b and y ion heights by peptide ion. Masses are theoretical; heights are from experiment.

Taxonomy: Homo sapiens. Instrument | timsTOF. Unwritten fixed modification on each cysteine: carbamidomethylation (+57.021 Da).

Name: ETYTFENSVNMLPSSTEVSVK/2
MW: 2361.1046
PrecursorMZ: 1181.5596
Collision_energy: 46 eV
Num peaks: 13
231.10 100 b2
561.32 27 y5
642.28 30 b5
662.37 62 y6
749.40 40 y7
771.32 35 b6
885.36 33 b7
933.49 43 y9
1046.57 24 y10
1071.46 40 b9
1291.66 32 y12
1316.55 46 b11
1429.63 48 b12

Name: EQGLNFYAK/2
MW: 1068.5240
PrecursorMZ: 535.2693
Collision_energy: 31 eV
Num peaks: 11
218.15 13 y2
258.11 17 b2
315.13 5 b3
381.21 35 y3
528.28 28 y4
542.26 7 b5
642.32 51 y5
755.41 12 y6
812.43 100 y7
923.43 4 b8
940.49 7 y8

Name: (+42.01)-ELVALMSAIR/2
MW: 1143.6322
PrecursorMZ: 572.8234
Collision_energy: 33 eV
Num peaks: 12
285.14 46 b2
359.24 26 y3
384.21 23 b3
446.27 29 y4
455.25 25 b4
568.33 33 b5
577.31 82 y5
690.40 33 y6
699.37 20 b6
761.43 100 y7
860.50 24 y8
973.59 21 y9